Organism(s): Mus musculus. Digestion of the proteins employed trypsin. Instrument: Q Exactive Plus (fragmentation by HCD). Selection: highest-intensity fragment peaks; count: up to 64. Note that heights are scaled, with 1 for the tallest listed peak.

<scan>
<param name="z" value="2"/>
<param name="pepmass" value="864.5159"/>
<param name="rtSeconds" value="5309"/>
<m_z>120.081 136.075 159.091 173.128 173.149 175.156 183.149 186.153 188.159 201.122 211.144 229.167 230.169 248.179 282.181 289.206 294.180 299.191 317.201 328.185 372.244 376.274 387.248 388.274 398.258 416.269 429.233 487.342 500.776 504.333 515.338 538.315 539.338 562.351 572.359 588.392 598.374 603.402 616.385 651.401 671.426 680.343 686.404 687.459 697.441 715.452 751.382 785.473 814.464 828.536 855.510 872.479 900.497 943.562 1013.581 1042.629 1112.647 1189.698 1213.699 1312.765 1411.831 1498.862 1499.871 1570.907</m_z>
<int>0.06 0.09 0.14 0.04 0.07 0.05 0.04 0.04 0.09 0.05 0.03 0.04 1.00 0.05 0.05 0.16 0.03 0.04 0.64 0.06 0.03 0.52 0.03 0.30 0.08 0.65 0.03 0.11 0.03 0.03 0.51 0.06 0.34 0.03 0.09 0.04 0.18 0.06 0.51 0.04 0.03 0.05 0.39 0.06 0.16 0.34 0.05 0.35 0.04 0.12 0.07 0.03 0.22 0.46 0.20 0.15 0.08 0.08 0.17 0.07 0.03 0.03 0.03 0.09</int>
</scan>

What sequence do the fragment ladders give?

Given a precursor m/z of 864.5159 and a charge of 2+, the neutral mass equals 1727.017 Da.

y ions: C-terminus first, starting mass water plus a proton (19.018):
y1 376.274: +357.256 = K(+229.16)
y2 539.338: +163.064 = Y
y3 686.404: +147.066 = F
y4 785.473: +99.069 = V
y5 900.497: +115.024 = D
y6 1013.581: +113.084 = L/I
y7 1112.647: +99.066 = V
y8 1213.699: +101.052 = T
y9 1312.765: +99.066 = V
y10 1411.831: +99.066 = V
Going from the last y ion to the whole peptide (MH+): 316.19 = S with the terminal +229.16

b ions, from the N-terminus, starting at a proton (1.007):
b1 317.201: +316.194 = S with the terminal +229.16
b2 416.269: +99.068 = V
b3 515.338: +99.069 = V
b4 616.385: +101.047 = T
b5 715.452: +99.067 = V
b6 828.536: +113.084 = L/I
b7 943.562: +115.026 = D
b8 1042.629: +99.067 = V
b9 1189.698: +147.069 = F
The last b ion falls 520.32 short of MH+ minus water, which corresponds to a gap, perhaps K(+229.16) + Y

Matched peptide: [+229.1629]-SVVTVIDVFYK[+229.1629]. Calculated mass: 1727.028 Da. Note that the steps do not separate L from I.

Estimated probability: 0.99
Matched peaks: 376.274 (y1) | 539.338 (y2) | 686.404 (y3) | 785.473 (y4) | 900.497 (y5) | 1013.581 (y6) | 1112.647 (y7) | 1213.699 (y8) | 1312.765 (y9) | 1411.831 (y10) | 317.201 (b1) | 416.269 (b2) | 515.338 (b3) | 616.385 (b4) | 715.452 (b5) | 828.536 (b6) | 943.562 (b7) | 1042.629 (b8) | 1189.698 (b9) | 398.258 (b2-H2O) | 598.374 (b4-H2O) | 697.441 (b5-H2O) | 289.206 (a1) | 388.274 (a2) | 487.342 (a3) | 588.392 (a4) | 687.459 (a5) | 855.510 (prec-H2O++) | 173.128 (internal VT-CO) | 201.122 (internal VT) | 328.185 (internal VID) | 429.233 (internal TVID) | 120.081 (imm. F) | 136.075 (imm. Y) | 230.169 (whole tag)